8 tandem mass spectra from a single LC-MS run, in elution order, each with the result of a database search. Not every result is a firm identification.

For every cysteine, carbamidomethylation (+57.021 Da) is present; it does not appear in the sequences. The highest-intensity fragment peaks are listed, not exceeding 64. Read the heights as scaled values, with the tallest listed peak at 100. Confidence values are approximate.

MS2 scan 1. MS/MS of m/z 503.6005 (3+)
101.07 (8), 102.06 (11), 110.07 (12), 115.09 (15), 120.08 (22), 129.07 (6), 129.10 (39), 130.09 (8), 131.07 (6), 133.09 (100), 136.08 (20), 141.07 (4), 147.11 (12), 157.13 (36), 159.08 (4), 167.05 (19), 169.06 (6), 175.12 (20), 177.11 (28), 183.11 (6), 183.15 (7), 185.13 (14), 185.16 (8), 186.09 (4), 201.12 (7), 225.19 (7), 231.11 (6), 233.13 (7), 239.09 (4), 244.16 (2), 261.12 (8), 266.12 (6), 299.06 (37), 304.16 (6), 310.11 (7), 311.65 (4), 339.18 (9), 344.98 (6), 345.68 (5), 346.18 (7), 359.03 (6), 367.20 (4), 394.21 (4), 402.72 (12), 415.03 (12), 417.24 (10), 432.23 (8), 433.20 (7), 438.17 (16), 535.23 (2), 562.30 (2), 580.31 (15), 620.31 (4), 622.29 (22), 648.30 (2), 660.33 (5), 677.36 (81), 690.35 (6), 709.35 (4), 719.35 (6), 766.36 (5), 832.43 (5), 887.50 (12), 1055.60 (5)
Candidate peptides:
1. ALGN[Deamidated]HQPLPYIER: tentative
2. ALGNHQ[Deamidated]PLPYIER: speculative
Peak labels (top candidate): y5 at 677.36; a2 at 157.13; b6 at 622.29; imm(Y) at 136.08; y1 at 175.12; int(GN[Deamidated]HQ) at 438.17; y4 at 580.31; b2 at 185.13; imm(H) at 110.07; y7 at 887.50; imm(E) at 102.06; y3 at 417.24; y5++ at 339.18; imm(Q) at 101.07; int(GN[Deamidated]H) at 310.11; b7 at 719.35; y2 at 304.16; b8 at 832.43; y5-NH3 at 660.33; b6++ at 311.65; y4-H2O at 562.30

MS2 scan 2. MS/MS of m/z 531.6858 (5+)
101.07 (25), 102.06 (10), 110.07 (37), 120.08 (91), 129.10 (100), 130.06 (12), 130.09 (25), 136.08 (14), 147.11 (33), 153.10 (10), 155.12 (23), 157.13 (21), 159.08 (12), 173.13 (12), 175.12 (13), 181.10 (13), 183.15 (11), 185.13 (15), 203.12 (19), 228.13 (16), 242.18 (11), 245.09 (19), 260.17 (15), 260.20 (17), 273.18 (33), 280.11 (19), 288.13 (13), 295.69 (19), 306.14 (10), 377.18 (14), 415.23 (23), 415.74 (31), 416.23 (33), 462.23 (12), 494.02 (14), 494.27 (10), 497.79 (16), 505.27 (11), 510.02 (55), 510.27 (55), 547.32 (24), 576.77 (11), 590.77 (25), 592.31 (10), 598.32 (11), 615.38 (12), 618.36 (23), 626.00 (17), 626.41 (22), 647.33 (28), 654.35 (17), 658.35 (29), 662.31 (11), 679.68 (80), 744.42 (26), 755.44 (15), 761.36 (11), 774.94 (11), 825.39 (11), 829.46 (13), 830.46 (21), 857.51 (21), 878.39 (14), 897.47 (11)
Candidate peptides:
1. LKASFAPM[Oxidation]EDKLNQAHLEVQQLK: firm
Peak labels: y1-H2O at 129.10; imm(F) at 120.08; y17+++ at 679.68; imm(H) at 110.07; y1 at 147.11; y16+++ at 647.33; y6 at 744.42; imm(Q) at 101.07; y1-NH3 at 130.09; b5 at 547.32; b6 at 618.36; y11++ at 654.35; y2 at 260.20; y8++ at 497.79; int(ASFA) at 377.18; int(ASF-H2O) at 288.13; y5 at 615.38; b2 at 242.18; y13++ at 774.94; y15+++ at 598.32; imm(E) at 102.06; int(ASF) at 306.14

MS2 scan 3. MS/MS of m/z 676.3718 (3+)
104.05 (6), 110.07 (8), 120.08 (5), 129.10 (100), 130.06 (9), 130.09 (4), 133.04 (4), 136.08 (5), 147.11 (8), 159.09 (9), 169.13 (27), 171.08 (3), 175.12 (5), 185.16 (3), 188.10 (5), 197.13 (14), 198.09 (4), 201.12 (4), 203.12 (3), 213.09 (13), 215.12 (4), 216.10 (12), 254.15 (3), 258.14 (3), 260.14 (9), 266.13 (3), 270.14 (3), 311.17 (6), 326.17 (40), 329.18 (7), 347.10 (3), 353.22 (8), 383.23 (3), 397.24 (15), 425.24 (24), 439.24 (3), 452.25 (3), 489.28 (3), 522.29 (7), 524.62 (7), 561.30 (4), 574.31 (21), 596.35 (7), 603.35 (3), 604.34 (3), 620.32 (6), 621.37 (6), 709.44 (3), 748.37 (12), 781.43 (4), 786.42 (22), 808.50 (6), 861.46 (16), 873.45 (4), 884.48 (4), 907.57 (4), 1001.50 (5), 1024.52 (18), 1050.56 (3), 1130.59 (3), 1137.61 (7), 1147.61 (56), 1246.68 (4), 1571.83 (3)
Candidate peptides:
1. MKPVPDLVPGN[Deamidated]FKSQLQK: tentative
2. MKPVPDLVPGNFKSQLQ[Deamidated]K: speculative
3. MKPVPDLVPGNFKSQ[Deamidated]LQK: speculative
Peak labels (top candidate): y1-H2O at 129.10; y10 at 1147.61; int(PDL) at 326.17; int(VPDL) at 425.24; y14++ at 786.42; y10++ at 574.31; b2 at 260.14; y1 at 147.11; int(SQL) at 329.18; int(PVPDL) at 522.29; int(SQL-H2O) at 311.17; imm(M) at 104.05; imm(F) at 120.08; y1-NH3 at 130.09; y11 at 1246.68; y16++ at 884.48; b7 at 781.43; b9++ at 489.28; y14 at 1571.83; b4-NH3 at 439.24; y9 at 1050.56; int(VPG) at 254.15; y2-NH3 at 258.14

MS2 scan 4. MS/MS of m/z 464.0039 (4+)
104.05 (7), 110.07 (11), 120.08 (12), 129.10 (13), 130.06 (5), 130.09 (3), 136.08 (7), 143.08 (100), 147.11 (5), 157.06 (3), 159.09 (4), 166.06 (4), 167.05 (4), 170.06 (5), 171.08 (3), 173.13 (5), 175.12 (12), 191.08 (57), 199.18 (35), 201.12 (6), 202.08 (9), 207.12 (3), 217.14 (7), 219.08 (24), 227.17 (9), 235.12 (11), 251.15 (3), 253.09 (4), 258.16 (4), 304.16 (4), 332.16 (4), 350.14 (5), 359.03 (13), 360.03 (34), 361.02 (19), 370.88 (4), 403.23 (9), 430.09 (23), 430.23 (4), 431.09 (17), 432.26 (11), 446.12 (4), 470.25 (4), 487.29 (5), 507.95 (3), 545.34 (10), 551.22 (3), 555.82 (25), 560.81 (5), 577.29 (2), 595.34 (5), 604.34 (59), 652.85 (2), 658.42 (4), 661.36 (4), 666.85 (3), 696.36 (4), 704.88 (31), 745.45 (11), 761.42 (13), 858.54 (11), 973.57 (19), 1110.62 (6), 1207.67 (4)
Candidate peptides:
1. SMLLSNPHDLSLLKER: firm
Peak labels: y10++ at 604.34; a2 at 191.08; int(LL-CO) at 199.18; y12++ at 704.88; y9++ at 555.82; b2 at 219.08; y8 at 973.57; y13++ at 761.42; y1 at 175.12; int(PH) at 235.12; imm(H) at 110.07; y6 at 745.45; y3 at 432.26; y7 at 858.54; y4 at 545.34; int(LL) at 227.17; int(SN) at 202.08; y10+++ at 403.23; imm(M) at 104.05; int(LS) at 201.12; y9 at 1110.62; int(LS-CO) at 173.13; int(PHD) at 350.14; y10-H2O++ at 595.34; y8++ at 487.29; y10 at 1207.67; b3 at 332.16; y12+++ at 470.25; y5 at 658.42; y9+++ at 370.88; y2 at 304.16; int(HD) at 253.09; y11++ at 661.36; y12-NH3++ at 696.36; y13+++ at 507.95; int(PH-CO) at 207.12; y11-NH3++ at 652.85

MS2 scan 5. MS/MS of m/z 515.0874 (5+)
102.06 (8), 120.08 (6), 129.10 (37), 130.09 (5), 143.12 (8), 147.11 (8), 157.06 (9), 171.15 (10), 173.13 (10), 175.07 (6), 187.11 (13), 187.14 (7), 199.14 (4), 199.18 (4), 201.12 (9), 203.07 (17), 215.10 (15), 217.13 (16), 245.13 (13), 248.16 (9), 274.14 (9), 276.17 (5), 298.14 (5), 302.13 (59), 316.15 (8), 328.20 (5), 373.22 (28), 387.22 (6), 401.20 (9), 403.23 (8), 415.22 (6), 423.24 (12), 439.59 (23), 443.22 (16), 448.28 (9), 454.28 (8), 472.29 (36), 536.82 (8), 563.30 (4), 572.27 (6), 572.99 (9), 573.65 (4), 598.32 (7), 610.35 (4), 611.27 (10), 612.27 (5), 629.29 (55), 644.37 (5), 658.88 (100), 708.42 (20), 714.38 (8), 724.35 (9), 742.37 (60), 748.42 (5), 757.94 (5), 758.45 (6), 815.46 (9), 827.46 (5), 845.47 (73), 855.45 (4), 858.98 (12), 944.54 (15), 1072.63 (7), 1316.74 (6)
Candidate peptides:
1. KAQDEGLLSDVVPFKVPGKDTVTK: firm
Peak labels: y12++ at 658.88; y8 at 845.47; b7 at 742.37; int(SDV) at 302.13; b6 at 629.29; y1-H2O at 129.10; int(VPFK) at 472.29; int(PFK) at 373.22; y12+++ at 439.59; y13++ at 708.42; int(SD) at 203.07; b4 at 443.22; int(PF-CO) at 217.13; y9 at 944.54; int(DV) at 215.10; int(PF) at 245.13; int(DV-CO) at 187.11; y8++ at 423.24; y16++ at 858.98; int(LS-CO) at 173.13; int(VV-CO) at 171.15; b6-H2O at 611.27; int(SDVV) at 401.20; y15++ at 815.46; y4 at 448.28; y2 at 248.16; int(LS) at 201.12; b7-H2O at 724.35; y16+++ at 572.99; imm(E) at 102.06; int(LSD) at 316.15; y1 at 147.11; a7 at 714.38; y10++ at 536.82; y10 at 1072.63; int(PGKDTV) at 598.32; y12 at 1316.74; int(SD-CO) at 175.07; imm(F) at 120.08; int(LSDV) at 415.22; b5 at 572.27; y1-NH3 at 130.09; y14++ at 757.94; b3 at 328.20; y8-H2O at 827.46; b6-NH3 at 612.27; int(LSD-H2O) at 298.14; int(FK) at 276.17; y7 at 748.42; y11++ at 610.35; int(VV) at 199.14; y5 at 563.30; b8 at 855.45

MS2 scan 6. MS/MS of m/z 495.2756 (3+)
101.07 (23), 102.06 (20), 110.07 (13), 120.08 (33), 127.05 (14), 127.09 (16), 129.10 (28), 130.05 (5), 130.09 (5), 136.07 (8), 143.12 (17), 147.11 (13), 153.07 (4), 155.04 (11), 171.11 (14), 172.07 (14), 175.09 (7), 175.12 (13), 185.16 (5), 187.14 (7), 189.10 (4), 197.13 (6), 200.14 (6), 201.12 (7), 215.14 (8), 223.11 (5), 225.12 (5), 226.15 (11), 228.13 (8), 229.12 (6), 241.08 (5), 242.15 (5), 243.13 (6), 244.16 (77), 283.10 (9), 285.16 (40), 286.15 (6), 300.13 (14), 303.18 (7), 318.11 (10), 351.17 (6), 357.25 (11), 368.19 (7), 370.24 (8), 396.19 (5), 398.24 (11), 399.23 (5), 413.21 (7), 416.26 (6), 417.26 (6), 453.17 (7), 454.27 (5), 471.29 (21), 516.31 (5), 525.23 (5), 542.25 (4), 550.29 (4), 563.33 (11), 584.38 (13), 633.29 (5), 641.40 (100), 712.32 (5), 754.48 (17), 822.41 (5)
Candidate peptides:
1. GNQLESTLGINLPK: firm
Peak labels: y6 at 641.40; y2 at 244.16; int(GIN) at 285.16; y1-H2O at 129.10; imm(Q) at 101.07; y4 at 471.29; imm(E) at 102.06; y7 at 754.48; int(LG-CO) at 143.12; b3 at 300.13; int(LG) at 171.11; b2 at 172.07; y5 at 584.38; y1 at 147.11; int(LGIN) at 398.24; y3 at 357.25; y2-H2O at 226.15; b2-NH3 at 155.04; b3-NH3 at 283.10; int(TL) at 215.14; int(IN) at 228.13; int(TL-CO) at 187.14; b4 at 413.21; int(TL-H2O) at 197.13; int(LE) at 243.13; int(IN-CO) at 200.14; int(QL) at 242.15; y1-NH3 at 130.09; b7-H2O at 712.32; b4-NH3 at 396.19; y4-NH3 at 454.27; int(LE-H2O) at 225.12; b5-NH3 at 525.23; b5 at 542.25

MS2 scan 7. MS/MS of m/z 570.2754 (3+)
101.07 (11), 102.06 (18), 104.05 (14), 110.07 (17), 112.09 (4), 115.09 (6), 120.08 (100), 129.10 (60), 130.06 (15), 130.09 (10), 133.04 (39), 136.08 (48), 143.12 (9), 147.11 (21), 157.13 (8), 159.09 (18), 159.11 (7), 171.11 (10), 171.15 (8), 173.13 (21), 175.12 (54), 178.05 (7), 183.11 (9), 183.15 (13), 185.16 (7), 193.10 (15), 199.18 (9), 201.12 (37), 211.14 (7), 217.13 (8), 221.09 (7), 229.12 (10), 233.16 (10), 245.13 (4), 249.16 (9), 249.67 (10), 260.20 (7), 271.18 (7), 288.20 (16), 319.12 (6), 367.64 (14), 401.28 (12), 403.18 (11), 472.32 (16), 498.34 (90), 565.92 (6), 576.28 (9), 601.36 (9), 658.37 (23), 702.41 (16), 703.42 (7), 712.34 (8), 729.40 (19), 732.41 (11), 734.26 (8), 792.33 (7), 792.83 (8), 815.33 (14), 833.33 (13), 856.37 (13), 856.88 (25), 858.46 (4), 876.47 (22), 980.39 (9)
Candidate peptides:
1. CWYHSVFACPILR: firm
Peak labels: imm(F) at 120.08; y4 at 498.34; y1 at 175.12; imm(Y) at 136.08; a1 at 133.04; y5 at 658.37; y7 at 876.47; y6 at 729.40; imm(W) at 159.09; imm(H) at 110.07; y2 at 288.20; b5++ at 367.64; b6-H2O at 815.33; int(PI-CO) at 183.15; b6 at 833.33; y3 at 401.28; y4++ at 249.67; b7 at 980.39; b5 at 734.26; int(PI) at 211.14; y2-NH3 at 271.18; a2 at 319.12; imm(R-NH3) at 112.09

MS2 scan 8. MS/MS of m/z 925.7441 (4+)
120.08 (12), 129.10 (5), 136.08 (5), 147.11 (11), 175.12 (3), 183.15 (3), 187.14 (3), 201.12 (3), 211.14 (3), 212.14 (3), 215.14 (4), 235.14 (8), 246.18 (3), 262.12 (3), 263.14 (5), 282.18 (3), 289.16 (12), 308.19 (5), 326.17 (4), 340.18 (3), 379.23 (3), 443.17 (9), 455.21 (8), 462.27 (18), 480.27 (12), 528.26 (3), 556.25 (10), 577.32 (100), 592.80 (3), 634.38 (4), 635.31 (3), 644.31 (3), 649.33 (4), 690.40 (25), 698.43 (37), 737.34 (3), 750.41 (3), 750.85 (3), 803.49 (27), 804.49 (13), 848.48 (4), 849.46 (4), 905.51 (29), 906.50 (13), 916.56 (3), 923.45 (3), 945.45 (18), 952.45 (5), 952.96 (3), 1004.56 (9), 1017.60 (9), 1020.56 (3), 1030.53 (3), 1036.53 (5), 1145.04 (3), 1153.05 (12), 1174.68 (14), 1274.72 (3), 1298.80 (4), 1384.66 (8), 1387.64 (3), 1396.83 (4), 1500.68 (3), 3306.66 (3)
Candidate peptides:
1. LPN[Deamidated]GRDTPALFNFTTQELSSNPPLATILIPPHAR: good
Peak labels: y5 at 577.32; y13++ at 698.43; y7 at 803.49; y6 at 690.40; y5++ at 289.16; y4 at 480.27; imm(F) at 120.08; b21++ at 1153.05; y9 at 1017.60; b10 at 1036.53; int(PPL) at 308.19; b17++ at 952.45; b12++ at 649.33; b3 at 326.17; y12 at 1298.80; int(TI) at 215.14; b2 at 211.14; y8 at 916.56; b9 at 923.45; int(PPLA) at 379.23; int(FN) at 262.12; y1 at 175.12; int(TI-CO) at 187.14; b7-H2O at 737.34; int(LS) at 201.12; int(PAL) at 282.18; a2 at 183.15

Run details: Source species: Homo sapiens. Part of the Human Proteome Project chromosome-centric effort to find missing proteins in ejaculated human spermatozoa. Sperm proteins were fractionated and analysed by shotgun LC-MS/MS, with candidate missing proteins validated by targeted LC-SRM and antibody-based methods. Ejaculated human spermatozoa proteins fractionated and trypsin-digested; shotgun LC-MS/MS on Q Exactive instruments, with targeted LC-SRM and immunohistochemistry validation. Conditions of this sample: material: ejaculated spermatozoa. The digesting enzyme was trypsin. The peptide ions were fragmented by HCD.